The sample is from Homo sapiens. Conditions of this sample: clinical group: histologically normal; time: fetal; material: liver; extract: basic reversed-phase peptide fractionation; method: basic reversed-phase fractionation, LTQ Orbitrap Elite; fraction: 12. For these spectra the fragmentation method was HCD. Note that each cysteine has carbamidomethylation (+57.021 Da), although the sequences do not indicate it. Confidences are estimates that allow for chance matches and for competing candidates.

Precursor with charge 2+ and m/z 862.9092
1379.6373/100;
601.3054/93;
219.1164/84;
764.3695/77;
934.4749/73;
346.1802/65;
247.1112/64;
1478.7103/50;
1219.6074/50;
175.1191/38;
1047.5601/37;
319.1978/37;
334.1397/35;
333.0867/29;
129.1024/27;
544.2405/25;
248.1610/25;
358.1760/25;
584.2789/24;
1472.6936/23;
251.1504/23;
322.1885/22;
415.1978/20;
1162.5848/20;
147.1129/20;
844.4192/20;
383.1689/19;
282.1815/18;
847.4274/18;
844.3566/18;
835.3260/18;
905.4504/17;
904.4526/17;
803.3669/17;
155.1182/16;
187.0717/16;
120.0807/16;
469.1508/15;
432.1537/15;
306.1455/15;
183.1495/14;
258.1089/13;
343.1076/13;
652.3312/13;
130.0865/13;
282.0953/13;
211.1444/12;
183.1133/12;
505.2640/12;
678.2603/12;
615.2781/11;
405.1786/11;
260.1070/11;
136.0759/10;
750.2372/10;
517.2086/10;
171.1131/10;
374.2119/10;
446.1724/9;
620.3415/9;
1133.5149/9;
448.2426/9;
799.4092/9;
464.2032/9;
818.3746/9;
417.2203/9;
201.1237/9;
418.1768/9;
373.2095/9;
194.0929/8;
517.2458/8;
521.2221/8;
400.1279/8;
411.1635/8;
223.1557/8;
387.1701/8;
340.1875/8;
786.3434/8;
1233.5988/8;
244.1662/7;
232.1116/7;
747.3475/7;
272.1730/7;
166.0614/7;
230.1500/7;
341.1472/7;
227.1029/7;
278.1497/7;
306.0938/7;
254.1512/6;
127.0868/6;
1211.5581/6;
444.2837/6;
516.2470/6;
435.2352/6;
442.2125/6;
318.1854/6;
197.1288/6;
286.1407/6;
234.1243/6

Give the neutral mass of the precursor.
1723.804 Da, obtained as 2 × (m/z − 1.00728).

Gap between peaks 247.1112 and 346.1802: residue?
The observed gap, 99.0690, agrees with the residue mass of valine (V), 99.0684.

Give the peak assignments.
175.12 -> y1 | 417.22 -> y4 | 601.31 -> y6 | 764.37 -> y7 | 934.47 -> y9 | 1047.56 -> y10 | 1162.58 -> y11 | 1219.61 -> y12 | 1379.64 -> y13 | 1478.71 -> y14 | 247.11 -> b2 | 346.18 -> b3 | 678.26 -> b6 | 584.28 -> y6-17 | 747.35 -> y7-17 | 183.11 -> b2-64 | 282.18 -> b3-64 | 442.21 -> b4-64 | 219.12 -> a2 | 318.19 -> a3 | 171.11 -> AV internal | 232.11 -> VC-28 internal | 260.11 -> VC internal | 286.14 -> GDI internal | 333.09 -> CGD internal | 405.18 -> YPSG internal | 432.15 -> VCGD internal | 446.17 -> CGDI internal | 136.08 -> immonium Y

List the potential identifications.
{"M(+15.99)VVCGDIAVYPSGNAR": 0.99}

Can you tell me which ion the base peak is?
You are looking at y13 at m/z 1379.6373, which corresponds to the last 13 residues (CGDIAVYPSGNAR), charge 1+.

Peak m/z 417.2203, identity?
m/z 417.2203 is assigned as y4, that is, the last 4 residues (GNAR), charge 1+.

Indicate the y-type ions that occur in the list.
y1, y4, y6, y7, y9, y10, y11, y12, y13 and y14.